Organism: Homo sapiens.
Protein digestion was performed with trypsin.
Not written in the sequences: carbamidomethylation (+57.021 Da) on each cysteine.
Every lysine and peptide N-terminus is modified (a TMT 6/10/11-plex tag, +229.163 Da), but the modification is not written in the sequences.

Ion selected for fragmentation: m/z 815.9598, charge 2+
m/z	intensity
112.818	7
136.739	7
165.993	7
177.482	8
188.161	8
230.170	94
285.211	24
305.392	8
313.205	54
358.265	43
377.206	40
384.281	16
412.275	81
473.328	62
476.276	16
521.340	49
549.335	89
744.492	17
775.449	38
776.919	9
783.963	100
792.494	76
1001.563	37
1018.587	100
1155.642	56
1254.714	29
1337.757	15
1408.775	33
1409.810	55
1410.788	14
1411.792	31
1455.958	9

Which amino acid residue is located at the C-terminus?
Lysine, written K.

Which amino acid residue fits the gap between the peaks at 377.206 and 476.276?
The separation is 99.070, consistent with valine (V) at residue mass 99.068.

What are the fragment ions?
230.170 tag ion
358.265 y1-H2O
377.206 b1
412.275 b2-CH4SO
473.328 y2
476.276 b2
549.335 b3-CH4SO
783.963 p-CH4SO²⁺
792.494 y4
1001.563 y6-NH3
1018.587 y6
1155.642 y7
1254.714 y8

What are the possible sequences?
M(ox)VHPEYRPK - 99%

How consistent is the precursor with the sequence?
Computed m/z 815.9606, giving -1.0 ppm error.